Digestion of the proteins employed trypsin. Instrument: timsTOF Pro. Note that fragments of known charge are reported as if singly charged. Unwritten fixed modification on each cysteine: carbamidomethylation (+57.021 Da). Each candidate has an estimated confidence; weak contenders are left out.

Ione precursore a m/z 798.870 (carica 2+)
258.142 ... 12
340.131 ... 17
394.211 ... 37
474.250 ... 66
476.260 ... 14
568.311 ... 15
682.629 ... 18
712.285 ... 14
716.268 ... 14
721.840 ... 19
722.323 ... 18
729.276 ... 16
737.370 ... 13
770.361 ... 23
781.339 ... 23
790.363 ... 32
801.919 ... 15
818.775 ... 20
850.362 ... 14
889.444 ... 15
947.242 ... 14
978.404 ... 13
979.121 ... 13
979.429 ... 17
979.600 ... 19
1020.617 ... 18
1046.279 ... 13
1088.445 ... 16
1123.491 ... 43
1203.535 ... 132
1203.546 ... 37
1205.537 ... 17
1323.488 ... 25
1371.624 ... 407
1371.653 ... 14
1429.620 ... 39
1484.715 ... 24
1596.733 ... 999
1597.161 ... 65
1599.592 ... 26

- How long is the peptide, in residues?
  A total of 15 residues.

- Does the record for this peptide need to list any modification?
  No modification to report.

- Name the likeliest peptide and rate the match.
  GPAPAPQQCSEPETK (confident)

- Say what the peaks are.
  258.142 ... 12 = ?
340.131 ... 17 = ?
394.211 ... 37 = b5
474.250 ... 66 = y4
476.260 ... 14 = ?
568.311 ... 15 = ?
682.629 ... 18 = ?
712.285 ... 14 = ?
716.268 ... 14 = ?
721.840 ... 19 = y13²⁺
722.323 ... 18 = ?
729.276 ... 16 = ?
737.370 ... 13 = ?
770.361 ... 23 = y14²⁺
781.339 ... 23 = ?
790.363 ... 32 = precursor-NH3²⁺
801.919 ... 15 = ?
818.775 ... 20 = ?
850.362 ... 14 = y7
889.444 ... 15 = ?
947.242 ... 14 = ?
978.404 ... 13 = y8
979.121 ... 13 = ?
979.429 ... 17 = ?
979.600 ... 19 = ?
1020.617 ... 18 = ?
1046.279 ... 13 = ?
1088.445 ... 16 = ?
1123.491 ... 43 = b11
1203.535 ... 132 = y10
1203.546 ... 37 = ?
1205.537 ... 17 = ?
1323.488 ... 25 = ?
1371.624 ... 407 = y12
1371.653 ... 14 = ?
1429.620 ... 39 = ?
1484.715 ... 24 = ?
1596.733 ... 999 = precursor
1597.161 ... 65 = ?
1599.592 ... 26 = ?

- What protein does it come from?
  Rab-like protein 6 (RABL6, Q3YEC7), residues 483 to 497.

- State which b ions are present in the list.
  b5 and b11.

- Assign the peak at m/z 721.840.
  The peak at m/z 721.840 is assigned to y13²⁺, which represents the last 13 residues (APAPQQCSEPETK), charge 2+.